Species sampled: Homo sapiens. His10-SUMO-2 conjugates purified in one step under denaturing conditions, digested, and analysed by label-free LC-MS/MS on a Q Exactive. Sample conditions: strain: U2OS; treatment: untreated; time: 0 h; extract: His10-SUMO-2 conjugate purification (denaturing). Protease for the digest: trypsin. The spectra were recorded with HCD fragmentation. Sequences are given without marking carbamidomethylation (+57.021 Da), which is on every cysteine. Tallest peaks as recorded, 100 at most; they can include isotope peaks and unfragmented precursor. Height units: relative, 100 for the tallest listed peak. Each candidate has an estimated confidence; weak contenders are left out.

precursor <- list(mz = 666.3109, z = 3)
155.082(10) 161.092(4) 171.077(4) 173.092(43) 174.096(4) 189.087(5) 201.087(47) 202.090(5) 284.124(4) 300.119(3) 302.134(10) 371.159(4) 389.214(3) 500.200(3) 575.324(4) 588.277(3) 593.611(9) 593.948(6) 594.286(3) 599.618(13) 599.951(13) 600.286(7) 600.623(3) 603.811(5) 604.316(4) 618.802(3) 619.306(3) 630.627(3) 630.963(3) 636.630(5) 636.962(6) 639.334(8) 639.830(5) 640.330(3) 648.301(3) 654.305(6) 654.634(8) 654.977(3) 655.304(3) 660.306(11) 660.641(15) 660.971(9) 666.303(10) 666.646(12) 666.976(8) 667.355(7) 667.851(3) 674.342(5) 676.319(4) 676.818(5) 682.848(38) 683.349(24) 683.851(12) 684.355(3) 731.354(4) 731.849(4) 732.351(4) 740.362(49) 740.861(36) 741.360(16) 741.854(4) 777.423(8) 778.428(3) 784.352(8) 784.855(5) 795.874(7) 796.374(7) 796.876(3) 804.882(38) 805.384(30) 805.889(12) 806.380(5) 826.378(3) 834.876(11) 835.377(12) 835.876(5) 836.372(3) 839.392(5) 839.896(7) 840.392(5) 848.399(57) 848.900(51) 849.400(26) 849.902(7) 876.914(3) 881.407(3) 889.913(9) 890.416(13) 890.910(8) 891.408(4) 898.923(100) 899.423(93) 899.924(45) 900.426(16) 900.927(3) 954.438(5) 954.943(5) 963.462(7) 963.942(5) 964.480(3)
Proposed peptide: AETSEDSASRGETTGRSQK
Certainty: high
Runners-up: none in contention
Mods: none; Precursor mass error: +0.8 ppm; Bond coverage: 9 of 18; From protein: Zinc finger protein with KRAB and SCAN domains 1 (ZKSCAN1, P17029); Location: 281-299; Stretches of unproven order: A1-E2, S9-E12, G15-K19
Fragment matches: 575.324: y5, 777.423: y7, 389.214: y7++, 603.811: y11++, 639.334: y12++, 682.848: y13++, 740.362: y14++, 804.882: y15++, 848.399: y16++, 898.923: y17++, 599.618: y17+++, 201.087: b2, 302.134: b3, 731.354: y14-H2O++, 731.849: y14-NH3++, 795.874: y15-H2O++, 839.392: y16-H2O++, 889.913: y17-H2O++, 890.416: y17-NH3++, 954.438: y18-H2O++, 284.124: b3-H2O, 371.159: b4-H2O, 500.200: b5-H2O, 173.092: a2, 660.306: precursor-H2O+++, 660.641: precursor-NH3+++, 161.092: int(TS-CO), 171.077: int(TS-H2O), 189.087: int(TS), 174.096: a2 M+1, 202.090: b2 M+1, 599.951: y17+++ M+1, 600.286: y17+++ M+2, 600.623: y17+++ M+3, 604.316: y11++ M+1, 639.830: y12++ M+1, 640.330: y12++ M+2, 660.971: precursor-NH3+++ M+1, 683.349: y13++ M+1, 683.851: y13++ M+2, 684.355: y13++ M+3, 732.351: y14-NH3++ M+1, 740.861: y14++ M+1, 741.360: y14++ M+2, 778.428: y7 M+1, 796.374: y15-H2O++ M+1, 796.876: y15-H2O++ M+2, 805.384: y15++ M+1, 805.889: y15++ M+2, 839.896: y16-H2O++ M+1, 840.392: y16-H2O++ M+2, 848.900: y16++ M+1, 849.400: y16++ M+2, 849.902: y16++ M+3, 890.910: y17-NH3++ M+1, 891.408: y17-NH3++ M+2, 899.423: y17++ M+1, 899.924: y17++ M+2, 900.426: y17++ M+3, 954.943: y18-H2O++ M+1